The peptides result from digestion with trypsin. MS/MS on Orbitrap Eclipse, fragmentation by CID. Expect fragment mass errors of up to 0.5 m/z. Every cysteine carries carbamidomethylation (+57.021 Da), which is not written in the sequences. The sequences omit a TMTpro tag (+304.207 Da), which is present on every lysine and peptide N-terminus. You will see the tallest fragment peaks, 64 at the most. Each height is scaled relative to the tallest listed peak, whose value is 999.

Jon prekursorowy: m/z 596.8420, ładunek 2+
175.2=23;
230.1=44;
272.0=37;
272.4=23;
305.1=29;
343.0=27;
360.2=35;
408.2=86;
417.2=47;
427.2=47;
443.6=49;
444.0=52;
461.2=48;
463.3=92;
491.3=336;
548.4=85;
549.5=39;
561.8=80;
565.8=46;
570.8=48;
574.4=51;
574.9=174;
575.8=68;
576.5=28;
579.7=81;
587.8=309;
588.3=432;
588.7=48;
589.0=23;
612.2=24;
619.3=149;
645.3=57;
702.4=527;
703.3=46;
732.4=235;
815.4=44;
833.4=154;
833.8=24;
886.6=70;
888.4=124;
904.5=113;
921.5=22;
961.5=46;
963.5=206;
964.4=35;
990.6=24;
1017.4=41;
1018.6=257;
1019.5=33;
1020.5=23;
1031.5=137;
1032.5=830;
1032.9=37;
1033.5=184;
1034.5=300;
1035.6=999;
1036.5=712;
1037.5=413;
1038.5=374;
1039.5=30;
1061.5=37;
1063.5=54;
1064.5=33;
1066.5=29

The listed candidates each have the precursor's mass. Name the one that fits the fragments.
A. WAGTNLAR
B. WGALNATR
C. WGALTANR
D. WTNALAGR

Selected: C, WGALTANR. Number of matched b and y ions: 6 for A, 10 for B, 13 for C and 5 for D.

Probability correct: 0.99
Peak annotations:
702.4: y(7)
491.3: b(1)
587.8: precursor-H2O^2
1018.6: b(7)
732.4: b(4)
833.4: b(5)
619.3: b(3)
904.5: b(6)
463.3: a(1)
548.4: b(2)
886.6: b(6)-H2O
645.3: y(6)
574.4: y(5)
461.2: y(4)
703.3: y(7)+i
815.4: b(5)-H2O
549.5: b(2)+i
272.0: y(2)-NH3
360.2: y(3)
1019.5: b(7)+i
990.6: a(7)
175.2: y(1)